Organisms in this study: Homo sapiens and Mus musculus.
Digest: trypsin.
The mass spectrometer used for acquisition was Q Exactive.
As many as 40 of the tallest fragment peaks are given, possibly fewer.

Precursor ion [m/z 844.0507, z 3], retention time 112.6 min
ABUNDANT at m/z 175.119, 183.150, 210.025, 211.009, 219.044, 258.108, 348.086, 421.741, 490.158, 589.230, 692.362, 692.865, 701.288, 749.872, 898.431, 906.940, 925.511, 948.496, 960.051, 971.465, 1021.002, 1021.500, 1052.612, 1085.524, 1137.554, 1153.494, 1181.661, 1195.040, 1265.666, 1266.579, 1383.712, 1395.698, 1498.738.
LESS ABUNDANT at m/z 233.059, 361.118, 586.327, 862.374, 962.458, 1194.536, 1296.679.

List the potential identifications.
AADCEVEQWDSDEPIPAKELER - almost certain

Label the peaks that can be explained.
m/z 175.119: y1
m/z 421.741: y7++
m/z 1052.612: y9
m/z 1181.661: y10
m/z 1296.679: y11
m/z 1383.712: y12
m/z 692.362: y12++
m/z 1498.738: y13
m/z 749.872: y13++
m/z 906.940: y15++
m/z 971.465: y16++
m/z 1021.002: y17++
m/z 1085.524: y18++
m/z 1194.536: y20++
m/z 258.108: b3
m/z 361.118: b4
m/z 490.158: b5
m/z 589.230: b6
m/z 898.431: y15-NH3++
m/z 962.458: y16-H2O++
m/z 219.044: internal-DC
m/z 233.059: internal-CE
m/z 348.086: internal-DCE
m/z 692.865: y12++ M+1
m/z 1021.500: y17++ M+1
m/z 1195.040: y20++ M+1